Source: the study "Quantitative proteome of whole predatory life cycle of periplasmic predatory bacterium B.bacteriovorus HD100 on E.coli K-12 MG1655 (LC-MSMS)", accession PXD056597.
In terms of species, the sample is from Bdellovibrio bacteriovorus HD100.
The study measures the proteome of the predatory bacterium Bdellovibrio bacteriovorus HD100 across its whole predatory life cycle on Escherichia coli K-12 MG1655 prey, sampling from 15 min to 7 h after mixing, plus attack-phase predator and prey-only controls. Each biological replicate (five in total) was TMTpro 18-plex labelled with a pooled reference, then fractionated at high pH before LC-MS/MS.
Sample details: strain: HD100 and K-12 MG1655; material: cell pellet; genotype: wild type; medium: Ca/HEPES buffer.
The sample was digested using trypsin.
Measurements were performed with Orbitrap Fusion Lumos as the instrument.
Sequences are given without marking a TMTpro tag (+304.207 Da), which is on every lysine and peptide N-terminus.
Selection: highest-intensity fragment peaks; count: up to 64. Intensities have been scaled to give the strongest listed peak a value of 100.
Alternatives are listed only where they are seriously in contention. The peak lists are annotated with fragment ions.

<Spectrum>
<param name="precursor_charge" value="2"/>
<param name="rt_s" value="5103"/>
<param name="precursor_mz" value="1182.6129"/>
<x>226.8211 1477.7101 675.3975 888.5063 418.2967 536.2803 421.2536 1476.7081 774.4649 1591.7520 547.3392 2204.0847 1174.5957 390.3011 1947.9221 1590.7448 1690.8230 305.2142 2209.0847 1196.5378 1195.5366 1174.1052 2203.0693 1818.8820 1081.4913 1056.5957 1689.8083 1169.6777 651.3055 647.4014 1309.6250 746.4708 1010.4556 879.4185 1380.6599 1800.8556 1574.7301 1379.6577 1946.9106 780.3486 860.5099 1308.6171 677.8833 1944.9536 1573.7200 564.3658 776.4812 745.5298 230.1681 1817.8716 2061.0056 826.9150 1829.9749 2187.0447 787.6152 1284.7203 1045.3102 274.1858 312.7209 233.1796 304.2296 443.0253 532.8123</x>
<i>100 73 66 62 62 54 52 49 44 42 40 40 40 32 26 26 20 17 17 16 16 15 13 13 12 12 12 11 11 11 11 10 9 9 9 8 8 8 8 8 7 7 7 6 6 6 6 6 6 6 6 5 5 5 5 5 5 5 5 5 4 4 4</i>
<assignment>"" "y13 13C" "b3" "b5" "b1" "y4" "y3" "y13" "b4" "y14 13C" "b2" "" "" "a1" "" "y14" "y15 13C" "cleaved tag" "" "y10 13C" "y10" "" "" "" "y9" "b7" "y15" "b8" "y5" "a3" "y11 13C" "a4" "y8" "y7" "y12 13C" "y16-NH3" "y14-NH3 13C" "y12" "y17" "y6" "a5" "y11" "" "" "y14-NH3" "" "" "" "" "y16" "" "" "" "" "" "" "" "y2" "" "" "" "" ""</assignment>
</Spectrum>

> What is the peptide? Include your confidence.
{"IEQVNPALNAMVEDDFVR": "high, 99%"}

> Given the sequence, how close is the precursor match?
A theoretical m/z of 1182.6131 puts the error at -0.1 ppm.